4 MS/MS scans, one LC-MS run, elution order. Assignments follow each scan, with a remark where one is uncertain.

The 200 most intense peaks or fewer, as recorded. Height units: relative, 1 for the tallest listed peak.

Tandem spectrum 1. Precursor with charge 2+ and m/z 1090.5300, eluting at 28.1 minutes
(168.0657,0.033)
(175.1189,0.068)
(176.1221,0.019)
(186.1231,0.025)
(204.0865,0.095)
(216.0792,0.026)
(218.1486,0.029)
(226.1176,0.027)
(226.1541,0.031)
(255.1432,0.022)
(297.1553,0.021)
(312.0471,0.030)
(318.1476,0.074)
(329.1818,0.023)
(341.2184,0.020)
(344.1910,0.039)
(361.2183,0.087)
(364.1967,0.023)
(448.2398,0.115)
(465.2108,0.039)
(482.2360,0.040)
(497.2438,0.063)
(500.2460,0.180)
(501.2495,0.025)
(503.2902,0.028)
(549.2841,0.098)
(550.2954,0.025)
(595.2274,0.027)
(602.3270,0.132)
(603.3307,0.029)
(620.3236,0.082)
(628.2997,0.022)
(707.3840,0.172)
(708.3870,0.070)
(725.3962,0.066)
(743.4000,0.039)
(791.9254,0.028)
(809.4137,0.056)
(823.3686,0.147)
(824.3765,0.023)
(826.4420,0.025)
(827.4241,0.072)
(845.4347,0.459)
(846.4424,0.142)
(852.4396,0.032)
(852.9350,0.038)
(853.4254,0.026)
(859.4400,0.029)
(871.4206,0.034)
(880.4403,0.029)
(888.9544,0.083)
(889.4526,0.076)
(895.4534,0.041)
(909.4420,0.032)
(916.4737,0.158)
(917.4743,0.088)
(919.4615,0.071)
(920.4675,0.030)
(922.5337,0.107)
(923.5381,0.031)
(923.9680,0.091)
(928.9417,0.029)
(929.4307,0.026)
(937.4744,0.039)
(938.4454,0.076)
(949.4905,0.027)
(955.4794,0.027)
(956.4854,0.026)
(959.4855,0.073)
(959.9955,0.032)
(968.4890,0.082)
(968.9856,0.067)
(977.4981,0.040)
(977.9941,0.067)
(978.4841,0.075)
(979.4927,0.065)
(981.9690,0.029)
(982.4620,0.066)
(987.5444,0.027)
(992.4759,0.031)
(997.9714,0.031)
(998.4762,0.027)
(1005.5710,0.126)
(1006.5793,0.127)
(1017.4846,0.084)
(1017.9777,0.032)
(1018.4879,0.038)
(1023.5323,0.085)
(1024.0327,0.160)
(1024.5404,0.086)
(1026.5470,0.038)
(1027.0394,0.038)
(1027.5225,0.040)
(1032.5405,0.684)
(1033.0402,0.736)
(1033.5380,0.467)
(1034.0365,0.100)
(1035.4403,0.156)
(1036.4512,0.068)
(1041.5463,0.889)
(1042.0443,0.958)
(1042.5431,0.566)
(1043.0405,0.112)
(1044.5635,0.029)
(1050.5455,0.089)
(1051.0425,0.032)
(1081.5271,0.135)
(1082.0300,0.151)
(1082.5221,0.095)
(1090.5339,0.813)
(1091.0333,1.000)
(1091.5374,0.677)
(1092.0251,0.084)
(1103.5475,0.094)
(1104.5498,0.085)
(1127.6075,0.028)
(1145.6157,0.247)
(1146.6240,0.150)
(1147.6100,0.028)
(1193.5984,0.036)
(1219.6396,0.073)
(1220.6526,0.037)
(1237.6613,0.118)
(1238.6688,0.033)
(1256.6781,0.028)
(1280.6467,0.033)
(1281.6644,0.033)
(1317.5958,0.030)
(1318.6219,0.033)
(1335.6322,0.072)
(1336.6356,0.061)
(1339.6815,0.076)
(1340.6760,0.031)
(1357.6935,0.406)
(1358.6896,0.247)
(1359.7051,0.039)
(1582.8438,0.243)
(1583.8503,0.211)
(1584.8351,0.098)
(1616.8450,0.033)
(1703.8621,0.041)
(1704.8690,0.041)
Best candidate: GKSASS[Phospho]PKPDTKAPQATTEAK
Conf.: high, 90%
Other possibilities: GKSAS[Phospho]SPKPDTKAPQATTEAK - very low, 5%
From protein: BM88 antigen (EGK_05829, A0A8J8Y4J7)
Order not shown by the fragments: G1-K2, S3-A4, S5-S6, P9-D10, P14-Q15, T18-E19
Annotation (best match):
186.12	b2
218.15	y2
226.12	internal PQ
226.15	internal PK
255.14	b3-H2O
297.16	internal APQ
329.18	y3-H2O
344.19	b4
448.24	y4
500.25	b6-H3PO4
501.25	b6-H3PO4 isotope
549.28	y5
620.32	y6
725.40	b8-H3PO4
743.40	y14++
791.93	y15++
823.37	b8
824.38	b8 isotope
826.44	y16-H3PO4++
827.42	y8-H2O
845.43	y8
846.44	y8 isotope
916.47	y9
917.47	y9 isotope
937.47	b10-H3PO4
968.49	b20-H3PO4++
968.99	b20-H3PO4++ isotope
981.97	b19++
982.46	b19++ isotope
997.97	y19++
998.48	y19++ isotope
1017.48	b20++
1017.98	b20++ isotope
1018.49	b20++ 2nd isotope
1026.55	y10-H2O
1035.44	b10
1036.45	b10 isotope
1041.55	parent-H3PO4++
1042.04	parent-H3PO4++ isotope
1042.54	parent-H3PO4++ 2nd isotope
1043.04	parent-H3PO4++ 3rd isotope
1044.56	y10
1081.53	parent-H2O++
1082.03	parent-H2O++ isotope
1082.52	parent-H2O++ 2nd isotope
1090.53	parent++
1091.03	parent++ isotope
1091.54	parent++ 2nd isotope
1127.61	y11-H2O
1145.62	y11
1146.62	y11 isotope
1237.66	b13-H3PO4
1238.67	b13-H3PO4 isotope
1335.63	b13
1336.64	b13 isotope
1339.68	y13-H2O
1340.68	y13-H2O isotope
1357.69	y13
1358.69	y13 isotope
1582.84	y15
1583.85	y15 isotope

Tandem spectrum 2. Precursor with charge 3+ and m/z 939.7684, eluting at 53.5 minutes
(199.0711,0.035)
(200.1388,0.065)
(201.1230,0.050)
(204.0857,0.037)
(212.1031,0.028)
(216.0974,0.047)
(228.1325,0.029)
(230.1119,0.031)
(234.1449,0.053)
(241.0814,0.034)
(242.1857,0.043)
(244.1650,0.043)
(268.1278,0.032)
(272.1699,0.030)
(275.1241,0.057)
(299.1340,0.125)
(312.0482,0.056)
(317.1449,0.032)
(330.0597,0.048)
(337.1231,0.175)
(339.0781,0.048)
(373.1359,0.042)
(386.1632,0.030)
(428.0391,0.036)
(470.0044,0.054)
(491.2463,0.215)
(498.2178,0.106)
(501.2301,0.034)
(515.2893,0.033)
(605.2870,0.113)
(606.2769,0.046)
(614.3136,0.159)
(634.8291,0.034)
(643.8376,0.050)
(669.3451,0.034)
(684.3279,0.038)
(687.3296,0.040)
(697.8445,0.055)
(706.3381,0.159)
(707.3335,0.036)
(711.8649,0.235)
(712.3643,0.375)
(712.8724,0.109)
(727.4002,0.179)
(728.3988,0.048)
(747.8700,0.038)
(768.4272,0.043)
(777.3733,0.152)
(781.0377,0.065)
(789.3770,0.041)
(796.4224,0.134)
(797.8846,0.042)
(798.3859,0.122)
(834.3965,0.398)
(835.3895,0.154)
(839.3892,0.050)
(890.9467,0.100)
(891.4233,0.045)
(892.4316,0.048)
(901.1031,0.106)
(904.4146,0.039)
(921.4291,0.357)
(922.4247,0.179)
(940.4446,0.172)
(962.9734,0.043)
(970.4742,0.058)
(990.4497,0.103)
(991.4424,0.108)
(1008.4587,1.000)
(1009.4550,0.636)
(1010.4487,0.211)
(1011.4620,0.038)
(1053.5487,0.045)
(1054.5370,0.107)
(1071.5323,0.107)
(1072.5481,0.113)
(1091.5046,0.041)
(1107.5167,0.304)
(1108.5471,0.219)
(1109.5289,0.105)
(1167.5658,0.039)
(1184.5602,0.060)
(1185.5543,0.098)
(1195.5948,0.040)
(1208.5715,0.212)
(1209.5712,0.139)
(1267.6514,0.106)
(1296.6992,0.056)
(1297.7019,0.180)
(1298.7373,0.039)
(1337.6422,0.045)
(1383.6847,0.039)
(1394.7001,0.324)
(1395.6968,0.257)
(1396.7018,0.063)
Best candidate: IKENEIS[Phospho]PTNSTSQTVSSGATNGAESK
Conf.: high, 85%
Other possibilities: something unlisted - very low, 15%
Order not shown by the fragments: I1-K2, E3-E5, S7-P8, T9-Q14, G23-E25, S26-K27
Annotation:
201.12	internal TV
212.10	internal QT-H2O
216.10	internal TN
230.11	internal QT
234.14	y2
242.19	b2
299.13	internal TSQ-H2O
317.14	internal TSQ
373.14	internal ENE
491.25	y5
501.23	internal KENE
605.29	y6
614.31	b5
706.34	y7
727.40	b6
728.40	b6 isotope
777.37	y8
796.42	b7-H3PO4
834.40	y9
921.43	y10
922.42	y10 isotope
990.45	y11-H2O
991.44	b8
1008.46	y11
1009.46	y11 isotope
1107.52	y12
1108.55	b10-H3PO4
1195.59	b11-H3PO4
1208.57	y13
1209.57	y13 isotope
1383.68	b13-H3PO4

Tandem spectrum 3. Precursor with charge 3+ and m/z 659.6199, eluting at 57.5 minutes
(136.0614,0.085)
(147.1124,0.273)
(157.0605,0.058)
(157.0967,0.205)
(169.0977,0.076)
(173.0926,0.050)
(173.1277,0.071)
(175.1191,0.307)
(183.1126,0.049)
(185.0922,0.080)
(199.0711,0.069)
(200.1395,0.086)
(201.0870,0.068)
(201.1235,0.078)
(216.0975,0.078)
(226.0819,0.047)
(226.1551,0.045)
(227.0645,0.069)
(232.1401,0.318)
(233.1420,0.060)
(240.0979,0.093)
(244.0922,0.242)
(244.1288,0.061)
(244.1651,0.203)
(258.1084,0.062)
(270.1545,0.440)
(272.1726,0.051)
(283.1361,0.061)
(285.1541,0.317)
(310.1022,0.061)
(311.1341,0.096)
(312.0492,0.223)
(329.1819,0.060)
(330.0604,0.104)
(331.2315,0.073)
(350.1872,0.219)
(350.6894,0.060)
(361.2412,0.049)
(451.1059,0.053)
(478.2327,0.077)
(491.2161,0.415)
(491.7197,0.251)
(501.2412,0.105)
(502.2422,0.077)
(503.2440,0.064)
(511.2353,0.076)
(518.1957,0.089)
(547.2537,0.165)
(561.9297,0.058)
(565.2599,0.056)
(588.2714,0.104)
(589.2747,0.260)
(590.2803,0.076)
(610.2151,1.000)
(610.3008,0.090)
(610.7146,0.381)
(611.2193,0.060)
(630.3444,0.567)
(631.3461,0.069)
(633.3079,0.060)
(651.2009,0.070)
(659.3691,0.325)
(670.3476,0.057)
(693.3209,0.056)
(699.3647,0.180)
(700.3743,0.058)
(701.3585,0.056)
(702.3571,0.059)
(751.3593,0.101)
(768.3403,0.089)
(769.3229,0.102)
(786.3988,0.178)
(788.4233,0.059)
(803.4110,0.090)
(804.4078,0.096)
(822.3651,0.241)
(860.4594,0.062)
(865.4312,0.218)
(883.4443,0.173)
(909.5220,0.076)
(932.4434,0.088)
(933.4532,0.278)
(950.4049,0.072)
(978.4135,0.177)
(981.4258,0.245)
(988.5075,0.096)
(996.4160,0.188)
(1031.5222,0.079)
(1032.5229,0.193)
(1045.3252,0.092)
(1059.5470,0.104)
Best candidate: KDSFSQESSPSS[Phospho]PSDLAK
Conf.: very high, 98%
Order not shown by the fragments: K1-D2, S3-F4, S11-S12, P13-D15, L16-A17
Annotation:
147.11	y1
200.14	y2-H2O
201.12	y2-NH3
244.13	b2
283.14	b5++
331.23	y3
350.19	y7-H3PO4++
350.69	y7-H3PO4++ isotope
478.23	b4
491.22	y9++
491.72	y9++ isotope
547.25	b10++
565.26	b5
630.34	y6
631.35	y6 isotope
651.20	internal PSS[Phospho]PSD
693.32	b6
699.36	y7-H3PO4
700.37	y7-H3PO4 isotope
786.40	y8-H3PO4
822.37	b7
883.44	y9-H3PO4
978.41	b9-H2O
981.43	y9
996.42	b9

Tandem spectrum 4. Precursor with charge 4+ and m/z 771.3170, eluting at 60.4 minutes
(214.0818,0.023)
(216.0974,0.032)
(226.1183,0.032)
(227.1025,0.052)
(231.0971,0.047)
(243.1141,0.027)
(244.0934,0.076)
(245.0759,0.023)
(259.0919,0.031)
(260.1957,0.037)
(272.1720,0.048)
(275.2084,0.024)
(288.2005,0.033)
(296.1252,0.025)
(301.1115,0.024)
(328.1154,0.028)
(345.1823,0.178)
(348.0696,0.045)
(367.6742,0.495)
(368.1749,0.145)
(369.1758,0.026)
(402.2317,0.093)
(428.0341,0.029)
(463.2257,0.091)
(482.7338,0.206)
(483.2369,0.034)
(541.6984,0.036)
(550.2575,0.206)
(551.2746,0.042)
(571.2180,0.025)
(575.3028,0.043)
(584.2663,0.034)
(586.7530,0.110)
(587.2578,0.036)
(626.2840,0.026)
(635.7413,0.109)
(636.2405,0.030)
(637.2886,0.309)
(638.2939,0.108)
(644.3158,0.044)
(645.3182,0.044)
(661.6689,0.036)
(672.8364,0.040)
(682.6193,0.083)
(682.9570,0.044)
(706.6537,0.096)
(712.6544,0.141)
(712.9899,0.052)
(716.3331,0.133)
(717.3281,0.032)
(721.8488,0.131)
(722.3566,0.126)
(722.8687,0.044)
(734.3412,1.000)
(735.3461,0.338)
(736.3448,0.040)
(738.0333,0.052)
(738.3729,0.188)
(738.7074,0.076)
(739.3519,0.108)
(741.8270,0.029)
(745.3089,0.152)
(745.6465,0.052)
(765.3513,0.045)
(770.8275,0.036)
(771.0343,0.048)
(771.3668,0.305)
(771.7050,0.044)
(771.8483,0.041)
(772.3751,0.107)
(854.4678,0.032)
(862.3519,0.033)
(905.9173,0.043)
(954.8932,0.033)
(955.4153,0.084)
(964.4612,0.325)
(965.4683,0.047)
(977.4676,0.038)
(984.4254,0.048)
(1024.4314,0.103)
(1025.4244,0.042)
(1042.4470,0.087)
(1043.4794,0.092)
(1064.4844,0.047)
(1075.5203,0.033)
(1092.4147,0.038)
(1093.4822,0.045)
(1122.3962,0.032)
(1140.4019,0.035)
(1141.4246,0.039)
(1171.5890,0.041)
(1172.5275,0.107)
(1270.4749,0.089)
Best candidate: EDKS[Phospho]PSEESAPTTS[Phospho]PESVSGSVPSSGSSGR
Conf.: low, 45%
Other possibilities: EDKS[Phospho]PSEESAPTTSPES[Phospho]VSGSVPSSGSSGR - very low, 10%; EDKSPS[Phospho]EESAPTTS[Phospho]PESVSGSVPSSGSSGR - very low, 5%; EDKS[Phospho]PSEESAPTT[Phospho]SPESVSGSVPSSGSSGR - very low, 5%; something unlisted - very low, 35%
Annotation (best match):
227.10	internal PE
231.10	internal EE-CO
245.08	b2
259.09	internal EE
367.67	y8++
368.17	y8++ isotope
463.23	y5
550.26	y6
637.29	y7
638.29	y7 isotope
716.33	y8-H2O
734.34	y8
735.35	y8 isotope
736.34	y8 2nd isotope
977.47	y11
1064.48	y12
1122.40	b10-H2O
1140.40	b10

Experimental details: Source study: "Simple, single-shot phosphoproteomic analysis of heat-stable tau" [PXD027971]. The study covers Macaca mulatta and Rattus norvegicus. Recorded for this sample: material: dorsolateral prefrontal cortex; time: 7 years of age; age group: young; extract: heat-stable fraction, TiO2 phosphopeptide enrichment. The enzyme used for digestion was trypsin. Acquired on Q Exactive.